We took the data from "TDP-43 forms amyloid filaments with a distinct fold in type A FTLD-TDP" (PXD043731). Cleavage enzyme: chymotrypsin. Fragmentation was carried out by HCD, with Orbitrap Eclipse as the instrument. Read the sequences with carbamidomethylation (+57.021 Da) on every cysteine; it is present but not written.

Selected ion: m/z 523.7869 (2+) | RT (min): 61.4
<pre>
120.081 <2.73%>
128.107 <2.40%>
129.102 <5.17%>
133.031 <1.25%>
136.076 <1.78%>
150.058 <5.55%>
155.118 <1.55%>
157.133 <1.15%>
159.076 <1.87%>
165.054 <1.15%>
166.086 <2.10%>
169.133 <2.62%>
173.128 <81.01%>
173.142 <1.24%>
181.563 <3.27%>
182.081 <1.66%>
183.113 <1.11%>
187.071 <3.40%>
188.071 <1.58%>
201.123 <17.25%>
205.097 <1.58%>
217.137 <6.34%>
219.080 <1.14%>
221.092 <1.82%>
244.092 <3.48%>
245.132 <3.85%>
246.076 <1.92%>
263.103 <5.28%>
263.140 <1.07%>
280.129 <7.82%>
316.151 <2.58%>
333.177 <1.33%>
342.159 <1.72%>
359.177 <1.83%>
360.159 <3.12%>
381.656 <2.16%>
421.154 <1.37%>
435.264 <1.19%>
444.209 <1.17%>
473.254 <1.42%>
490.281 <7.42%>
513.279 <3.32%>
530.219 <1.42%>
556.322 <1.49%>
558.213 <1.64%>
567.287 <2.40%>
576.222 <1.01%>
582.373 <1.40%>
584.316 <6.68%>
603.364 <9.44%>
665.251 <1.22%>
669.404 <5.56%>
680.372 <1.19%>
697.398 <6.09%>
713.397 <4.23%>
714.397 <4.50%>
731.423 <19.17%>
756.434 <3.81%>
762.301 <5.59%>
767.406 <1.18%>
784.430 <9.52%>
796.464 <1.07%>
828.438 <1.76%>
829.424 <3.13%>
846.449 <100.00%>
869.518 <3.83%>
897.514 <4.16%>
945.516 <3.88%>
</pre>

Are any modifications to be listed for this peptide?
No reportable modification.

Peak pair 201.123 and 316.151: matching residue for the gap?
They sit 115.028 apart, and that matches aspartate (D) (residue mass 115.027).

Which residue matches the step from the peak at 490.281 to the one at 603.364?
The observed gap, 113.083, agrees with the residue mass of leucine or isoleucine (L/I), 113.084.

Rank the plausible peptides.
TVDQIRAIM
Conf.: 99%
Not ruled out: n/a

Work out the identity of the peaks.
150.058 [y1], 263.140 [y2], 490.281 [y4], 603.364 [y5], 731.423 [y6], 846.449 [y7], 945.516 [y8], 201.123 [b2], 316.151 [b3], 444.209 [b4], 713.397 [b6], 784.430 [b7], 897.514 [b8], 245.132 [y2-H2O], 714.397 [y6-NH3], 828.438 [y7-H2O], 829.424 [y7-NH3], 183.113 [b2-H2O], 767.406 [b7-NH3], 173.128 [a2], 756.434 [a7], 869.518 [a8], 244.092 [internal DQ], 513.279 [internal DQIR]

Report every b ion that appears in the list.
b2, b3, b4, b6, b7 and b8.